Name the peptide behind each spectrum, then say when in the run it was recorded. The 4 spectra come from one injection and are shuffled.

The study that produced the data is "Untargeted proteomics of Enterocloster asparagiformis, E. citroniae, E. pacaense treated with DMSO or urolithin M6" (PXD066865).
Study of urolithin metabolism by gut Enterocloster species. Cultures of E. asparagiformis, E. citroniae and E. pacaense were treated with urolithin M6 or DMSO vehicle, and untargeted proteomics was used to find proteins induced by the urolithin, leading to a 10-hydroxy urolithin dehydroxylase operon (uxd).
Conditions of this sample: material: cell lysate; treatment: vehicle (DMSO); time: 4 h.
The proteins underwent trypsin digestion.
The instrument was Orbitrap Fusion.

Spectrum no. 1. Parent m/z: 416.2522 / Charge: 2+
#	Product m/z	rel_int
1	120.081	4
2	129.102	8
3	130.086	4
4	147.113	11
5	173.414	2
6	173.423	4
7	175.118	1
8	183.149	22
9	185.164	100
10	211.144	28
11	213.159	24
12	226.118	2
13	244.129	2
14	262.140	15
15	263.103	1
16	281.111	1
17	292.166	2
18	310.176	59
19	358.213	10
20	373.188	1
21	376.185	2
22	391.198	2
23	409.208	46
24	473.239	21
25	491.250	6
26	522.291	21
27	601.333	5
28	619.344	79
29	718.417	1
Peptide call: LVPLFDK (high, 99%)
Annotated peaks: 120.081 (imm. F), 129.102 (y1-H2O), 130.086 (y1-NH3), 147.113 (y1), 183.149 (int PL-CO), 185.164 (a2), 211.144 (int PL), 213.159 (b2), 244.129 (y2-H2O), 262.140 (y2), 263.103 (int FD), 310.176 (y5 2+), 358.213 (int PLF), 376.185 (int LFD), 391.198 (y3-H2O), 409.208 (y3), 473.239 (int PLFD), 522.291 (y4), 601.333 (y5-H2O), 619.344 (y5), 718.417 (y6)
Elution time: 90.3 minutes

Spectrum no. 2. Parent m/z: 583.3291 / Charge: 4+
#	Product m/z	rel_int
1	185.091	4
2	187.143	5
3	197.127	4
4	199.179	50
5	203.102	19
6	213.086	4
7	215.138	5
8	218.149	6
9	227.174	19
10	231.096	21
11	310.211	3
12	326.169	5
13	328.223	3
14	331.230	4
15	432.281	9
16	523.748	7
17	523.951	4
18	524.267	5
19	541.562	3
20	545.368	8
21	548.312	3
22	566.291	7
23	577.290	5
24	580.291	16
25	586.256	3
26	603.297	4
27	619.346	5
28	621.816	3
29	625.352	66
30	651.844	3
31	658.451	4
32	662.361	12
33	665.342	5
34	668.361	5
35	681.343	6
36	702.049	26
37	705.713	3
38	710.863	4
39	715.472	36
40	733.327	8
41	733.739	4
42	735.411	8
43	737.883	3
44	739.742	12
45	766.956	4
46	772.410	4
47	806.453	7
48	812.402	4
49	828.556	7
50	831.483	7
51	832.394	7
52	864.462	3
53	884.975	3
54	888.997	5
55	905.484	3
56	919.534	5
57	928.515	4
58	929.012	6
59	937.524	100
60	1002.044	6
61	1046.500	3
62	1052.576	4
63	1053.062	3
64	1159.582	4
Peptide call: ILTEPDEARKDSFIGLITLAK (high, 99%)
Annotated peaks: 185.091 (int PD-CO), 187.143 (int LT-CO), 197.127 (int LT-H2O), 199.179 (a2), 203.102 (int TE-CO), 213.086 (int PD), 215.138 (int LT), 218.149 (y2), 227.174 (b2), 231.096 (int TE), 310.211 (b3-H2O), 328.223 (b3), 331.230 (y3), 432.281 (y4), 545.368 (y5), 625.352 (y17 3+), 658.451 (y6), 668.361 (y18 3+), 702.049 (y19 3+), 715.472 (y7), 739.742 (y20 3+), 766.956 (y14 2+), 828.556 (y8), 831.483 (y15 2+), 888.997 (y16 2+), 928.515 (y17-H2O 2+), 929.012 (y17-NH3 2+), 937.524 (y17 2+), 1002.044 (y18 2+), 1052.576 (y19 2+)
Elution time: 116.2 minutes

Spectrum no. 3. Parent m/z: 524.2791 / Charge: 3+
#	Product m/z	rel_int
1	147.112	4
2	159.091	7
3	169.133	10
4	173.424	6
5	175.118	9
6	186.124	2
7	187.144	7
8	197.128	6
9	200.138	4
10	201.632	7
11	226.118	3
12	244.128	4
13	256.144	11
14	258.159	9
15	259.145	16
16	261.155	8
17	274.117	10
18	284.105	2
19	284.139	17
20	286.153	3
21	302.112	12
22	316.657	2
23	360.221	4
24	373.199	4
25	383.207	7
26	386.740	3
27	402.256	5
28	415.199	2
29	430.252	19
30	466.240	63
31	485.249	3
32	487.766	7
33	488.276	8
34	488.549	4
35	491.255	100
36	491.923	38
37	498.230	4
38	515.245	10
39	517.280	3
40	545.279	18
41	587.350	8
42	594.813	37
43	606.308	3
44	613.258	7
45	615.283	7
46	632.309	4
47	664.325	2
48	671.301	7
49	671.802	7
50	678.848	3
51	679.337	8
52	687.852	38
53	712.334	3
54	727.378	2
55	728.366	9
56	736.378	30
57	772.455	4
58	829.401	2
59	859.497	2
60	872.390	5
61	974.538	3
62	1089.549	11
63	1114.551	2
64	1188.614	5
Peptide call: VPWVDDSGKVQVNK (high, 99%)
Annotated peaks: 147.112 (y1), 159.091 (imm. W), 169.133 (a2), 197.128 (b2), 244.128 (y2-NH3), 261.155 (y2), 360.221 (y3), 383.207 (b3), 386.740 (y7 2+), 430.252 (y8 2+), 487.766 (y9 2+), 491.255 (y13 3+), 498.230 (int PWVD), 545.279 (y10 2+), 587.350 (y5), 594.813 (y11 2+), 606.308 (b11 2+), 613.258 (int PWVDD), 678.848 (y12-H2O 2+), 679.337 (y12-NH3 2+), 687.852 (y12 2+), 712.334 (b6), 727.378 (y13-H2O 2+), 736.378 (y13 2+), 859.497 (y8), 1089.549 (y10), 1188.614 (y11)
Elution time: 72.7 minutes

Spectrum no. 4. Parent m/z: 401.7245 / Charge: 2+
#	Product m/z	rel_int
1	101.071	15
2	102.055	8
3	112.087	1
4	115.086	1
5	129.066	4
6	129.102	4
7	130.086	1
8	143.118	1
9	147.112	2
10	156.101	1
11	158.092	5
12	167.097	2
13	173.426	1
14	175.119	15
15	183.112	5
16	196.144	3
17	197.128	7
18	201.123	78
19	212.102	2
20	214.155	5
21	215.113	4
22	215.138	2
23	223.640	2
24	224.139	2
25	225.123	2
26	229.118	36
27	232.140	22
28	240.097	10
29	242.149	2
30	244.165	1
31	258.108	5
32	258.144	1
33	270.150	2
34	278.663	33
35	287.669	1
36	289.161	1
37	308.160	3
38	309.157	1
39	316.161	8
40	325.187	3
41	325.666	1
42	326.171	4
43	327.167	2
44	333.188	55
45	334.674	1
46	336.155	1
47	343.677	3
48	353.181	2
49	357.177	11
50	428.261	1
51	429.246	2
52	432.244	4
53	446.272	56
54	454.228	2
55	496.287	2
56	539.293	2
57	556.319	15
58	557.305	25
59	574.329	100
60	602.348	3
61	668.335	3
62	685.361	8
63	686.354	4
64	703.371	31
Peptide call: VEQITGR (high, 99%)
Annotated peaks: 101.071 (imm. Q), 102.055 (imm. E), 112.087 (imm. R-NH3), 158.092 (y1-NH3), 175.119 (y1), 197.128 (int IT-H2O), 201.123 (a2), 214.155 (int QI-CO), 215.113 (y2-NH3), 215.138 (int IT), 223.640 (y4 2+), 229.118 (b2), 232.140 (y2), 240.097 (int EQ-H2O), 242.149 (int QI), 258.108 (int EQ), 278.663 (y5-H2O 2+), 287.669 (y5 2+), 316.161 (y3-NH3), 333.188 (y3), 343.677 (y6-NH3 2+), 357.177 (b3), 428.261 (y4-H2O), 429.246 (y4-NH3), 446.272 (y4), 556.319 (y5-H2O), 557.305 (y5-NH3), 574.329 (y5), 685.361 (y6-H2O), 703.371 (y6)
Elution time: 33.6 minutes